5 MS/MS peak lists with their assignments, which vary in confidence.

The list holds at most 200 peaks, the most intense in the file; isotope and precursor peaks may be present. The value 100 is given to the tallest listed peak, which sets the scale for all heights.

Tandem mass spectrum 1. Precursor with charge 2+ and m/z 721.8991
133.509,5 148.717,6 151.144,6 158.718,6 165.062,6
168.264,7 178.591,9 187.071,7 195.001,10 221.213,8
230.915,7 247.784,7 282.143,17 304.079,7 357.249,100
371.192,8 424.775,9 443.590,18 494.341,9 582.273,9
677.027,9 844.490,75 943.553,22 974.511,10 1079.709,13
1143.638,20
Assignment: EGIEAVGGPYIPLK (very likely, 90%)
Elemental formula: C67H107N15O20
Theoretical neutral mass: 1441.7817 Da
Explained intensity: 61%
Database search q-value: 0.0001
Peak assignments: 187.07 = b2; 282.14 = b3-H2O; 357.25 = y3; 371.19 = GIEA internal; 844.49 = y8; 943.55 = y9; 1143.64 = y11

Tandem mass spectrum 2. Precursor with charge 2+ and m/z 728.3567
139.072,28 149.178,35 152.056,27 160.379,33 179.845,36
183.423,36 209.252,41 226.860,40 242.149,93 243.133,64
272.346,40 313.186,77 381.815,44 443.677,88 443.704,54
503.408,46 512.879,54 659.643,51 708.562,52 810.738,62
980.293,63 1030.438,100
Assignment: GLAAIESESENAHK (toss-up, 60%) / none of these (toss-up, 40%)
Peak assignments: 242.15 = b3; 313.19 = b4; 1030.44 = y9

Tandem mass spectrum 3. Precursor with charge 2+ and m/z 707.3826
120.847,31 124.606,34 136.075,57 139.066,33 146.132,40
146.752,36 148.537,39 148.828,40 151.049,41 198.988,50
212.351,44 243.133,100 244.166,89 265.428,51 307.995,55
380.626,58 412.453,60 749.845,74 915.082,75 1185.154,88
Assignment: LETNEVNGVTLPK (toss-up, 60%) / none of these (toss-up, 40%)
Peak assignments: 243.13 = b2; 244.17 = y2

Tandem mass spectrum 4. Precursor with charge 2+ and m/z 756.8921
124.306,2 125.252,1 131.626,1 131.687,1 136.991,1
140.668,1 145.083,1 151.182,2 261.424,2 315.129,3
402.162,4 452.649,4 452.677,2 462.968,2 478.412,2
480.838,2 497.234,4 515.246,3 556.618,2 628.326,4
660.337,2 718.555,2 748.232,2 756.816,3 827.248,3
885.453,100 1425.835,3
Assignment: ISGEQLPQQSGNVR (toss-up, 60%) / none of these (toss-up, 40%)
Peak assignments: 315.13 = GEQ internal; 402.16 = SGEQ internal; 497.23 = b5-H2O; 515.25 = b5; 628.33 = b6; 660.34 = y6; 885.45 = y8

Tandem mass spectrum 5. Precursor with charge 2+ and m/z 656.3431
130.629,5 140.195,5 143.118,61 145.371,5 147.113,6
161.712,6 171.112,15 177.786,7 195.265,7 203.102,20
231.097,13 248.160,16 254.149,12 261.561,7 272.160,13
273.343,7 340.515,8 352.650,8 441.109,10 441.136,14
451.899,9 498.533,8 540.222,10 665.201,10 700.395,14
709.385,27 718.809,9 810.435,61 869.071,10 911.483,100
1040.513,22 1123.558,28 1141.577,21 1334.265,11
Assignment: GITETTFNSLTK (near certain, 99%)
Elemental formula: C57H94N14O21
Theoretical neutral mass: 1310.6718 Da
Explained intensity: 71%
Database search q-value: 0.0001
Peak assignments: 143.12 = a2; 147.11 = y1; 171.11 = b2; 203.10 = TT internal; 231.10 = TE internal; 248.16 = y2; 254.15 = b3-H2O; 272.16 = b3; 709.39 = y6; 810.44 = y7; 911.48 = y8; 1040.51 = y9; 1123.56 = y10-H2O; 1141.58 = y10

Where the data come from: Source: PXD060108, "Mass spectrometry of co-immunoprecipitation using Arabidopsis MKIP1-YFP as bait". Species of origin: Arabidopsis thaliana. Recorded for this sample: strain: Col-0; extract: anti-YFP co-immunoprecipitate. The peptides result from digestion with trypsin. Acquired on Q Exactive. Note that fragments of known charge are reported as if singly charged.